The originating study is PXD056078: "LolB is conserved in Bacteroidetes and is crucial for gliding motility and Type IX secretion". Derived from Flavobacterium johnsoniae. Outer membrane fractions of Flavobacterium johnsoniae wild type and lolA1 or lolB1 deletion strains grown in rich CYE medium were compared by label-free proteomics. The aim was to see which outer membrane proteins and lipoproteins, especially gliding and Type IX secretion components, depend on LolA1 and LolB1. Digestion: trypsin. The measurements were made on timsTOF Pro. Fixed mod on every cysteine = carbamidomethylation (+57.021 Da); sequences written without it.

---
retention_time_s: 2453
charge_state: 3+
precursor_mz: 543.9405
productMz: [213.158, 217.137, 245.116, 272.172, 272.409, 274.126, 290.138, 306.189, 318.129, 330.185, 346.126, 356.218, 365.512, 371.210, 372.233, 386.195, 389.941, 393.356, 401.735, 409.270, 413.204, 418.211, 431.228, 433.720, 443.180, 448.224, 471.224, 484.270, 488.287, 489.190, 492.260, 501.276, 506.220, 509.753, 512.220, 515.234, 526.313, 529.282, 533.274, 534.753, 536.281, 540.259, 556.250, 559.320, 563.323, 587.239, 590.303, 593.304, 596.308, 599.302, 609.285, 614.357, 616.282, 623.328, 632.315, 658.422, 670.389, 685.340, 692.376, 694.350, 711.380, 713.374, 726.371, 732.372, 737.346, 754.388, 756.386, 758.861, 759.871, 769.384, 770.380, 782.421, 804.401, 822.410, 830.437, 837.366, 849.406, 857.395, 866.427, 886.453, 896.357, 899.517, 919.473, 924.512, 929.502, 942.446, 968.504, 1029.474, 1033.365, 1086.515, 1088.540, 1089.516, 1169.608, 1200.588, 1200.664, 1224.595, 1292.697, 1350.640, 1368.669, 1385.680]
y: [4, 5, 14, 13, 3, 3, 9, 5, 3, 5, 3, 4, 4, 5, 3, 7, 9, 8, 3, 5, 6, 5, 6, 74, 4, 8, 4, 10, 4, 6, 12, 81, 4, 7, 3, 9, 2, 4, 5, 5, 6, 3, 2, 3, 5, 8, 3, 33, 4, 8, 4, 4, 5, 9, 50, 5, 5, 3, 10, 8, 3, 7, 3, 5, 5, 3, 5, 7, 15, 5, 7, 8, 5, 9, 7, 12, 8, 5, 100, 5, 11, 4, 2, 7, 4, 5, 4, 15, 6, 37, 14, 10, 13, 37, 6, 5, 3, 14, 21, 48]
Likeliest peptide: IMWLGYPHMPTGAR, almost certain, 99%
Theoretical neutral mass: 1628.7956 Da
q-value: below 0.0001
Measured neutral mass: 1628.800 Da
Residues whose order the peaks leave open: W3-L4, P10-R14
Fragment annotation: 217.137 [a2] | 318.129 [internal MW] | 413.204 [b3-H2O] | 431.228 [internal LGYP] | 433.720 [y8(2+)] | 501.276 [y5] | 534.753 [y10-H2O(2+)] | 632.315 [y6] | 758.861 [y13(2+)] | 769.384 [y7] | 849.406 [y8-NH3] | 866.427 [y8] | 1029.474 [y9] | 1086.515 [y10] | 1368.669 [y12-NH3] | 1385.680 [y12]